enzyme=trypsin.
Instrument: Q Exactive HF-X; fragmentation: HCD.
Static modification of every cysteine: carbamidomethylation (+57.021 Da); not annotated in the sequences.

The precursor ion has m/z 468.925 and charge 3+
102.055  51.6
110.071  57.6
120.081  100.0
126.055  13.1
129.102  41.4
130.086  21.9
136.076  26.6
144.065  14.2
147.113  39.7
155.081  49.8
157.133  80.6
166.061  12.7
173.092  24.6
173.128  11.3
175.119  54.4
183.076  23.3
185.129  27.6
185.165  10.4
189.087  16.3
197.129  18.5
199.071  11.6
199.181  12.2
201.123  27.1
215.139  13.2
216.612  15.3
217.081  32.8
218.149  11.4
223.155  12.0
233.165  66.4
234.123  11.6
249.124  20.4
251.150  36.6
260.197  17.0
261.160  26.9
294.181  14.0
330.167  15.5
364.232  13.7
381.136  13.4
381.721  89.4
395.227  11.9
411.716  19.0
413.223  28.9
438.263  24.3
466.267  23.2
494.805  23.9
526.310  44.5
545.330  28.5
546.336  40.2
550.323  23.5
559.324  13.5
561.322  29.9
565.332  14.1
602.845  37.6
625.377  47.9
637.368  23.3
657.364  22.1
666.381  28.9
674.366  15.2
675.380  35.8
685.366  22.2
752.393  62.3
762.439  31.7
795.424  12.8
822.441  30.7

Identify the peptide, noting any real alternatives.
EASELLHVLHTR
P(correct): 0.99

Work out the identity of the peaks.
a1 (102.055), imm. H (110.071), a2 (173.092), y1 (175.119), b2-H2O (183.076), internal-SEL (330.167), internal-LLH (364.232), y6 2+ (381.721), y3 (413.223), y7 2+ (438.263), y8 2+ (494.805), y4 (526.310), y9-H2O 2+ (550.323), y9 2+ (559.324), y10 2+ (602.845), y5 (625.377), y6 (762.439)

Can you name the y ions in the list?
y1, y3, y4, y5, y6, y7, y8, y9 and y10.

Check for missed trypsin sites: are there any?
None present.